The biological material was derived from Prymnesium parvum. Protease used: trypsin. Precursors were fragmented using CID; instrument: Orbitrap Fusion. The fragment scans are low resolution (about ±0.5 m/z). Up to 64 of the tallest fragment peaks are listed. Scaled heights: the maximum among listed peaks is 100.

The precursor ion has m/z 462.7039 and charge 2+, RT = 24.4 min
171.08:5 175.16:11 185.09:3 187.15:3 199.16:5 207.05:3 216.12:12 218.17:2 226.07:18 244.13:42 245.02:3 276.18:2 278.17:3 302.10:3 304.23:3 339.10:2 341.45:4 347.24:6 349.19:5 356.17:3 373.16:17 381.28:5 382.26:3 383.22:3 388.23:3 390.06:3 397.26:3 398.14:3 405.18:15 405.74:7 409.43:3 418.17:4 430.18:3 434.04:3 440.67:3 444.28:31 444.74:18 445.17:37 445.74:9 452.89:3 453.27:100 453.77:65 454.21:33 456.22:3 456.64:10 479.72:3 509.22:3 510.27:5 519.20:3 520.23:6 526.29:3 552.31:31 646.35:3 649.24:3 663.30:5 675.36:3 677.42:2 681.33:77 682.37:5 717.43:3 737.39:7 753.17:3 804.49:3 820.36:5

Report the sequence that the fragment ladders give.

For precursor m/z 462.7039 and charge 2+: neutral mass 923.393 Da.

Series: y; read from: C-terminus; start: water plus a proton (19.018):
y1 175.16: +156.14 = R
y2 304.23: +129.07 = E
y3 405.18: +100.95 = T
y4 552.31: +147.13 = F
y5 681.33: +129.02 = E
Final y -> MH+: 243.07 = a gap that may be D + K/Q, or E + N, or G + W, or R + S (this step gives no order)

The b series goes from the N-terminus, and its starting value is a proton (1.007):
b2 244.13: +243.12 = a gap that may be D + K/Q, or E + N, or G + W, or R + S (this step gives no order)
b3 373.16: +129.03 = E
b4 520.23: +147.07 = F
Mass difference, last b ion to MH+ minus H2O: 386.16 = an open gap

What the steps support is <243.12>EFTER; they leave the rest open.

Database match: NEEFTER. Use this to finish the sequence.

243.12 = NE (calculated 243.086)
Calculated mass 923.398 Da; observed 923.393 Da.

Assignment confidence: 99%
Peak assignments:
  175.16 y1
  304.23 y2
  405.18 y3
  552.31 y4
  681.33 y5
  244.13 b2
  373.16 b3
  520.23 b4
  388.23 y3-NH3
  663.30 y5-H2O
  226.07 b2-H2O
  356.17 b3-NH3
  216.12 a2
  453.27 precursor-H2O²⁺
  682.37 y5 M+1